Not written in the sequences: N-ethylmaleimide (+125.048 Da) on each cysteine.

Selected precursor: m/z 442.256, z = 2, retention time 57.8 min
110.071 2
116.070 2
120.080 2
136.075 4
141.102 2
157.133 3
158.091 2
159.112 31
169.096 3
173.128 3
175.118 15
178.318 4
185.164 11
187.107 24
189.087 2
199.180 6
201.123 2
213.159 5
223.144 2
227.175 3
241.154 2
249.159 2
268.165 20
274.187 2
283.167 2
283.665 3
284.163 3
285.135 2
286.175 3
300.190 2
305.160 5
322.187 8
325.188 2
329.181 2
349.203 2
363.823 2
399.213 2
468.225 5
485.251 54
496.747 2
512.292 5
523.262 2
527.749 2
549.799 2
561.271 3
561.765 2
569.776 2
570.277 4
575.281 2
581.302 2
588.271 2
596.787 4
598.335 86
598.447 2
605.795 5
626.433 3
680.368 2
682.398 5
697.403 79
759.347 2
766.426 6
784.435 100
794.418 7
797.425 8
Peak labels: 120.080: imm(F), 136.075: imm(Y), 158.091: y1-NH3, 159.112: a2, 169.096: b2-H2O, 175.118: y1, 185.164: VL-CO internal, 187.107: b2, 213.159: VL internal, 268.165: b3-H2O, 286.175: b3, 300.190: SVL internal, 305.160: y2-NH3, 322.187: y2, 349.203: y5^2, 468.225: y3-NH3, 485.251: y3, 581.302: y4-NH3, 598.335: y4, 697.403: y5, 766.426: y6-H2O, 784.435: y6
Matches:
- VSVLYFR	high, 99%
Mods: none; Elemental formula: C43H66N10O10; Theoretical neutral mass: 882.4963 Da; Intensity explained: 79%; Cleavages seen: 6 of 6; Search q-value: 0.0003; Residues whose order the peaks leave open: none

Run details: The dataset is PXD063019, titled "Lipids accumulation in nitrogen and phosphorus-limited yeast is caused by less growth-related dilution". Organisms in this study: Yarrowia lipolytica and Rhodotorula toruloides. The peptides come from proteins digested with trypsin. The fragments were produced by HCD.